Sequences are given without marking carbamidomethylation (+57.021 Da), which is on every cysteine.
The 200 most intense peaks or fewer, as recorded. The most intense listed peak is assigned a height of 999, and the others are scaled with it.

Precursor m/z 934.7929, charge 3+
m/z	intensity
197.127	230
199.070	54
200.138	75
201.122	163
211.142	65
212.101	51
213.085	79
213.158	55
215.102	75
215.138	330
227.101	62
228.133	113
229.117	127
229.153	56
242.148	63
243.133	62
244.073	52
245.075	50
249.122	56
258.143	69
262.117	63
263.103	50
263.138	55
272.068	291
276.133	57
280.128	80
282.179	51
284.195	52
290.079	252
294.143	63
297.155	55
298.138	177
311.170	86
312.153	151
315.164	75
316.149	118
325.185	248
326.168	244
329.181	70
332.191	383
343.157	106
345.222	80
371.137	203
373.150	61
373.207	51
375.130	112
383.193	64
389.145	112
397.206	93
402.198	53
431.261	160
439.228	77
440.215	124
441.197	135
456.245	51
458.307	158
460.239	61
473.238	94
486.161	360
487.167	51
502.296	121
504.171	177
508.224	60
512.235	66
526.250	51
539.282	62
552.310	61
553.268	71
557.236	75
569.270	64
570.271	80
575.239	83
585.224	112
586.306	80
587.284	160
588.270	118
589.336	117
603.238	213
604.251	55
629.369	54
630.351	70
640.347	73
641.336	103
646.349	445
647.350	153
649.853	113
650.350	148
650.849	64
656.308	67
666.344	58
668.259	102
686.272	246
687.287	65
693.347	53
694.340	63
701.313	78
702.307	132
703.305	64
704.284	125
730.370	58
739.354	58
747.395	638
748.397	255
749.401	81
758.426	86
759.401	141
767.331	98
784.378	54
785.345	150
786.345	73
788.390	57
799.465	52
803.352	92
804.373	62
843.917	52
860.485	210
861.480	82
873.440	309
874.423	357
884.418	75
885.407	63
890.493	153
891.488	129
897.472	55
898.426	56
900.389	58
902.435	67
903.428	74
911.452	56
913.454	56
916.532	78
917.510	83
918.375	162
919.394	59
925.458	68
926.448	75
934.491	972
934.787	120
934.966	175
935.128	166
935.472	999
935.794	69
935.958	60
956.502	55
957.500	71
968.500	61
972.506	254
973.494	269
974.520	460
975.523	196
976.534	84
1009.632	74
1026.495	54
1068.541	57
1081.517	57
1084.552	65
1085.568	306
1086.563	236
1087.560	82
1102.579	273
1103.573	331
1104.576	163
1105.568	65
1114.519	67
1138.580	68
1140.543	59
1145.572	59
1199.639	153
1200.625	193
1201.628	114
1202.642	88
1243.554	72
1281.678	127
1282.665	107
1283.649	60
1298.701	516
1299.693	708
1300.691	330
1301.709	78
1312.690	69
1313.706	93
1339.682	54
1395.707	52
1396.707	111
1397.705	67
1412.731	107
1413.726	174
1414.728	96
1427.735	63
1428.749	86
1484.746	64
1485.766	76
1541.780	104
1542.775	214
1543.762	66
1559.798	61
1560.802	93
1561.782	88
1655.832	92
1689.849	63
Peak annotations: {"332.191": "y3 +GQK", "431.261": "y4 +V", "502.296": "y5 +A", "589.336": "y6 +S", "646.349": "y7 +G", "747.395": "y8 +T", "860.485": "y9 +L", "974.520": "y10 +N", "1102.579": "y11 +Q", "1298.701": "y13 +PV", "649.853": "y13 2+", "1413.726": "y14 +N(+0.98)", "1560.802": "y15 +F", "290.079": "b2 +EC", "389.145": "b3 +V", "504.171": "b4 +N(+0.98)", "603.238": "b5 +V", "704.284": "b6 +T", "803.352": "b7 +V", "918.375": "b8 +D", "1114.519": "b10 +PV", "258.143": "y2-NH3", "315.164": "y3-NH3", "730.370": "y8-NH3", "956.502": "y10-H2O", "957.500": "y10-NH3", "1084.552": "y11-H2O", "1085.568": "y11-NH3", "1281.678": "y13-NH3", "641.336": "y13-NH3 2+", "1395.707": "y14-H2O", "1396.707": "y14-NH3", "1542.775": "y15-H2O", "272.068": "b2-H2O", "371.137": "b3-H2O", "486.161": "b4-H2O", "585.224": "b5-H2O", "686.272": "b6-H2O", "785.345": "b7-H2O", "934.787": "parent 3+", "197.127": "internal PV", "200.138": "internal VQ-CO", "201.122": "internal VT", "213.085": "internal DP", "215.102": "internal VN(+0.98)", "215.138": "internal LT", "228.133": "internal VQ", "263.103": "internal FN(+0.98)", "276.133": "internal QF", "298.138": "internal N(+0.98)VT-H2O", "311.170": "internal NLT-H2O", "312.153": "internal VDP", "316.149": "internal N(+0.98)VT", "325.185": "internal PVQ", "329.181": "internal NLT", "375.130": "internal CVN(+0.98)", "439.228": "internal PVQN", "440.215": "internal DPVQ", "552.310": "internal PVQNL", "487.167": "b4-H2O isotope", "647.350": "y7 isotope", "650.350": "y13 2+ isotope", "650.849": "y13 2+ 2nd isotope", "748.397": "y8 isotope", "749.401": "y8 2nd isotope", "786.345": "b7-H2O isotope", "935.128": "parent 3+ isotope", "975.523": "y10 isotope", "976.534": "y10 2nd isotope", "1086.563": "y11-NH3 isotope", "1087.560": "y11-NH3 2nd isotope", "1103.573": "y11 isotope", "1104.576": "y11 2nd isotope", "1299.693": "y13 isotope", "1300.691": "y13 2nd isotope", "1397.705": "y14-NH3 isotope", "1414.728": "y14 isotope"}
Suggested sequence: ECVN(+0.98)VTVDPVQFN(+0.98)PVQNLTGSAVGQK, probability 80%; ECVN(+0.98)VTVDPVQ(+0.98)FNPVQNLTGSAVGQK, probability 10%
Measured neutral mass: 2801.357 Da

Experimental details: Digest: trypsin. Instrument used: Q Exactive Plus. Fragmentation used: HCD.